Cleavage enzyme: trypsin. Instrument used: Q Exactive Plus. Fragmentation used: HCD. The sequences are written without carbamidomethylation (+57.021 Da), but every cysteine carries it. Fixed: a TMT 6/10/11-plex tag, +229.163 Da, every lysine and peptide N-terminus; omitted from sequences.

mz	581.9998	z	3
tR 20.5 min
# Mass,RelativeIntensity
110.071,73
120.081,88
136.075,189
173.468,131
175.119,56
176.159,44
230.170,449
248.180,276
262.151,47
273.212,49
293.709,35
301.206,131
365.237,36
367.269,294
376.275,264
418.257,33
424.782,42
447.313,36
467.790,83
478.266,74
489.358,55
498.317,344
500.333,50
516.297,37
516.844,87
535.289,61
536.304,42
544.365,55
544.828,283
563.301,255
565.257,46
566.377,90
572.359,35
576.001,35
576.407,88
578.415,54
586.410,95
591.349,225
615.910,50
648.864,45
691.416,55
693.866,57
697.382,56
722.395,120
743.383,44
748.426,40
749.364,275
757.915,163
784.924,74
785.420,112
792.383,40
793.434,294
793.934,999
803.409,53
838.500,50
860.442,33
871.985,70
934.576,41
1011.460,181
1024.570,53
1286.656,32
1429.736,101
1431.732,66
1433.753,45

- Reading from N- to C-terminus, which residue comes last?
  Lysine, i.e. K.

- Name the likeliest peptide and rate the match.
  * AFDADFDKK | 99%

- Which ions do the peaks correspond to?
  120.081	imm F
230.170	intact tag
273.212	a1
301.206	b1
367.269	y2²⁺
376.275	y1
424.782	y3²⁺
498.317	y4²⁺
563.301	b3
576.001	p-H2O³⁺
591.349	y6²⁺
648.864	y7²⁺
722.395	y8²⁺
749.364	b5
1011.460	b7

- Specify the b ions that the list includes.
  b1, b3, b5 and b7.